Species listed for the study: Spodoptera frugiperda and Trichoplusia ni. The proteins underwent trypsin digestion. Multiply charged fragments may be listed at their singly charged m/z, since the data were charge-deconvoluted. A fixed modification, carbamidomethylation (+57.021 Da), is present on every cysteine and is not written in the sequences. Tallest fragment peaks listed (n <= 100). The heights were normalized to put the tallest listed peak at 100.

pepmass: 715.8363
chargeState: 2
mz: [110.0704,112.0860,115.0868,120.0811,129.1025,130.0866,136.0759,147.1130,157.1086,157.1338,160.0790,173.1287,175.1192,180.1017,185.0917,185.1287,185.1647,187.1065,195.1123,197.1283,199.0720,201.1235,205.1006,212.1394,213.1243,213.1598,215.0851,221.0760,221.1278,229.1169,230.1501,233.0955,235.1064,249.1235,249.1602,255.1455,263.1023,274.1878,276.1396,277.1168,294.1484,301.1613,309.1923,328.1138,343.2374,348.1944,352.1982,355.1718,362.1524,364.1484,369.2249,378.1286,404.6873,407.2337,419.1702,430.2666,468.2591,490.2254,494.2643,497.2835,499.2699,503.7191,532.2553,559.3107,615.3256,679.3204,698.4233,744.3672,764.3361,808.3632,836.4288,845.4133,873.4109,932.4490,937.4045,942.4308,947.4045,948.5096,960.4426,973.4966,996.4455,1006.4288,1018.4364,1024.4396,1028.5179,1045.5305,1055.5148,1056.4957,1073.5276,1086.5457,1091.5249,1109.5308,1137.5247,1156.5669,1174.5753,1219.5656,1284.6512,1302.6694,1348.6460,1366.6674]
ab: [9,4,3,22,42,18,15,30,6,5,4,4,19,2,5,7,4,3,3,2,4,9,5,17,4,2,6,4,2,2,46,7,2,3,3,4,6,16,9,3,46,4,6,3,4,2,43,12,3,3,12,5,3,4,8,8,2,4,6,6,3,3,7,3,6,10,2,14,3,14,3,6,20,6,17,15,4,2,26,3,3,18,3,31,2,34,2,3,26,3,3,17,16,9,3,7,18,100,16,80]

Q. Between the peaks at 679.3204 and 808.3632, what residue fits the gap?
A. The distance between the peaks is 129.0428, which fits the residue mass of glutamate (E), 129.0426.

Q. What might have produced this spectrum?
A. RM(ox)DIFEESIM(ox)K, 0.99

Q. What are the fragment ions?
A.
m/z 112.0860: imm R-NH3
m/z 120.0811: imm F
m/z 129.1025: y(1)-H2O
m/z 130.0866: y(1)-NH3
m/z 147.1130: y(1)
m/z 230.1501: y(2)-CH4SO
m/z 276.1396: y(2)-H2O
m/z 294.1484: y(2)
m/z 355.1718: b(3)-CH4SO
m/z 404.6873: b(6)(2+)
m/z 407.2337: y(3)
m/z 419.1702: b(3)
m/z 430.2666: y(4)-CH4SO
m/z 468.2591: b(4)-CH4SO
m/z 494.2643: y(4)
m/z 503.7191: b(8)-H2O(2+)
m/z 532.2553: b(4)
m/z 559.3107: y(5)-CH4SO
m/z 615.3256: b(5)-CH4SO
m/z 679.3204: b(5)
m/z 744.3672: b(6)-CH4SO
m/z 808.3632: b(6)
m/z 873.4109: b(7)-CH4SO
m/z 937.4045: b(7)
m/z 948.5096: y(8)-CH4SO
m/z 960.4426: b(8)-CH4SO
m/z 996.4455: a(8)
m/z 1006.4288: b(8)-H2O
m/z 1024.4396: b(8)
m/z 1073.5276: b(9)-CH4SO
m/z 1109.5308: a(9)
m/z 1137.5247: b(9)

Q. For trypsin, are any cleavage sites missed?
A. The count is 1, after R1.

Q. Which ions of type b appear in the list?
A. b3, b4, b5, b6, b7, b8 and b9.

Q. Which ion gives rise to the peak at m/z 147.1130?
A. It is y(1) at m/z 147.1130: the last residue (K), charge 1+.